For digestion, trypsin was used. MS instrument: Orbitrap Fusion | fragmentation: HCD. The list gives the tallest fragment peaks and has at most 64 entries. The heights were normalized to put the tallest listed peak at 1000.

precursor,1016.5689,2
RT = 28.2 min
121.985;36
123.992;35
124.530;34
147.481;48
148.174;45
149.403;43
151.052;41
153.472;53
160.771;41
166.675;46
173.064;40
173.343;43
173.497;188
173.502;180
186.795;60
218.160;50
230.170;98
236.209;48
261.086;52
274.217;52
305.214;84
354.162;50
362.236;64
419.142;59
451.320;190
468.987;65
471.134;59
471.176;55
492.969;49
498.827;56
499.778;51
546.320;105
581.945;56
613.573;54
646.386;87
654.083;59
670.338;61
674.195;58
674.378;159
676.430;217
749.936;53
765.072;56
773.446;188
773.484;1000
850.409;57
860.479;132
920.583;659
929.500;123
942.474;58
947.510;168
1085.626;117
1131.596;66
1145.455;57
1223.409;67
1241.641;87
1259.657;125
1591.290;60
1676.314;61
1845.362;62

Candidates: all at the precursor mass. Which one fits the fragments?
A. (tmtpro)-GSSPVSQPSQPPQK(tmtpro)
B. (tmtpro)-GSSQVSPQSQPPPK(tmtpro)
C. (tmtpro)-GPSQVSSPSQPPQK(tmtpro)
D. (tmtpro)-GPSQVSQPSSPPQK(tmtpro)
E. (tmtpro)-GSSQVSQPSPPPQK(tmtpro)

C

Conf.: 99%
Identified fragments:
m/z 305.214: whole tag
m/z 362.236: b1
m/z 451.320: y1
m/z 546.320: b3
m/z 646.386: a4
m/z 674.378: b4
m/z 676.430: y3
m/z 773.446: b5
m/z 773.484: y4
m/z 860.479: b6
m/z 929.500: b7-H2O
m/z 947.510: b7
m/z 1085.626: y7
m/z 1131.596: b9
m/z 1241.641: b10-H2O
m/z 1259.657: b10